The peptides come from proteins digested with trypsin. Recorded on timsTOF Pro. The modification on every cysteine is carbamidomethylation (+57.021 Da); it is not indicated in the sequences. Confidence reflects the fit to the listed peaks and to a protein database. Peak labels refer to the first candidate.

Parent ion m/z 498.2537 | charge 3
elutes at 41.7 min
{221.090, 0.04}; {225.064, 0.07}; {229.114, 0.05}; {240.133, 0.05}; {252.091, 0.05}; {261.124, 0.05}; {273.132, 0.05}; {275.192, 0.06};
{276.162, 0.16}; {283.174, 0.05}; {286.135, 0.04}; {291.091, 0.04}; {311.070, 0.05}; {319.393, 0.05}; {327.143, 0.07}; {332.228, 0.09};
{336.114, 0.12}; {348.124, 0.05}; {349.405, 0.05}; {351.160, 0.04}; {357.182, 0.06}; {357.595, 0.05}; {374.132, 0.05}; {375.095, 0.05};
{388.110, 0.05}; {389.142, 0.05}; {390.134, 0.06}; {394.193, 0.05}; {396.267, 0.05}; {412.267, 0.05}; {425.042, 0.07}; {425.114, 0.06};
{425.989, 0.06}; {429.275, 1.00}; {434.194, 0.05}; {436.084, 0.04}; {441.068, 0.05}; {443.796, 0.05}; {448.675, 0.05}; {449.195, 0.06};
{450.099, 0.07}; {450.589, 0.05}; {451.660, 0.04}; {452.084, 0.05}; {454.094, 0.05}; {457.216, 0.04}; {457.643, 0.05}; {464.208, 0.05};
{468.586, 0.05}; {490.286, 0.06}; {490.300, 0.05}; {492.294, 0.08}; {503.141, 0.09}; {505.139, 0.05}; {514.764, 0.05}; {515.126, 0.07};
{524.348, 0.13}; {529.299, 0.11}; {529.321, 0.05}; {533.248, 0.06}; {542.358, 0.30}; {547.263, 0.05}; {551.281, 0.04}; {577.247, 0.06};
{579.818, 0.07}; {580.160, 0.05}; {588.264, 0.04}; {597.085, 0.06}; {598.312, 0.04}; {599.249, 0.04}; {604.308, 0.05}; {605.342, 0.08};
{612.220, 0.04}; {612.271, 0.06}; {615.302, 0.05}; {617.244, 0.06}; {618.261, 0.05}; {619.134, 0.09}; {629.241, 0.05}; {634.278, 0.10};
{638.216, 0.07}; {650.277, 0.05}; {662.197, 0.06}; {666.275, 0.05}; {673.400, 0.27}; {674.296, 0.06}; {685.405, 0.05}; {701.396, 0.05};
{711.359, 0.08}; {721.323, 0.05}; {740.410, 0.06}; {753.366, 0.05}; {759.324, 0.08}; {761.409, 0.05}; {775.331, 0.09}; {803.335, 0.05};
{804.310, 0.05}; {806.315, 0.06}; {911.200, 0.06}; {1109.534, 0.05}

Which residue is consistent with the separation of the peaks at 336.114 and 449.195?
With a residue mass of 113.084, leucine or isoleucine (L/I) matches the gap of 113.081.

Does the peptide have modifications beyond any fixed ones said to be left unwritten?
None to report.

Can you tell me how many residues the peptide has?
13 residues.

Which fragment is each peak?
y4 429.275, y5 542.358, y6 673.400, b3 336.114, b6 634.278, y3 332.228, b6-NH3 617.244, b4 449.195, int. PGK 283.174, b7-NH3 803.335, int. GDL 286.135, b2 221.090

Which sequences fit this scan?
  YGDLANWMIPGKK - secure, 99%

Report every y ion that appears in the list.
y3, y4, y5 and y6.

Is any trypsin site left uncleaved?
The number of missed sites is 1: after K12.

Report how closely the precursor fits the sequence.
Computed m/z 498.2588, giving -10.1 ppm error.